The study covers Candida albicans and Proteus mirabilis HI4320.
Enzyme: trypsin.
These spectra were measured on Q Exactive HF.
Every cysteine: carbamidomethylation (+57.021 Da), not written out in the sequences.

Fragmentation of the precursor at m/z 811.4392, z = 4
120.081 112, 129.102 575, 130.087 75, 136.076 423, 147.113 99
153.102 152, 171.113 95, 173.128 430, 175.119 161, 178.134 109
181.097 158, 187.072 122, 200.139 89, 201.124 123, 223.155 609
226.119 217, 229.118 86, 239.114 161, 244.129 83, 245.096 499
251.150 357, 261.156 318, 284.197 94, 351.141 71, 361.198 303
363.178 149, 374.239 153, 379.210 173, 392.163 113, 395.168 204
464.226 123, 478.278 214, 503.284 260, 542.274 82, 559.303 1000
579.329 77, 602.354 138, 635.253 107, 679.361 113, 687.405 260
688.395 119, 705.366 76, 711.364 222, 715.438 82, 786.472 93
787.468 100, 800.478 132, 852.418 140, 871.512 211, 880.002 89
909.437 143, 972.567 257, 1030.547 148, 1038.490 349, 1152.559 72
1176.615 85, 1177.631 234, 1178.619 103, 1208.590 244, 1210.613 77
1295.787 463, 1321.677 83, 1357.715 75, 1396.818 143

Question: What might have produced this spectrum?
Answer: HIQVTGSEGELGIYPQHTPLLTAIKPGMVR [99%]

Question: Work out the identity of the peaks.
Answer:
imm. Y 136.076
LG internal 171.113
y1 175.119
EG internal 187.072
a2 223.155
PQ internal 226.119
HT internal 239.114
b2 251.150
LGI internal 284.197
b3-H2O 361.198
PQH internal 363.178
b3 379.210
PQHT internal 464.226
b4 478.278
y5-NH3 542.274
y5 559.303
b5 579.329
y6 687.405
b7-H2O 705.366
y7 800.478
b8 852.418
y8 871.512
y16^2 880.002
b9 909.437
y9 972.567
b10 1038.490
b22-H2O^2 1177.631
b12 1208.590
y12 1295.787
b13 1321.677
y13 1396.818
Probable second peptide in the scan: TVPM[+15.9949]FNEALVELNK/2 at m/z 810.92, with y1 147.113, b2 201.124, y2 261.156, y3 374.239, y4 503.284, y5 602.354, y6 715.438, y7 786.472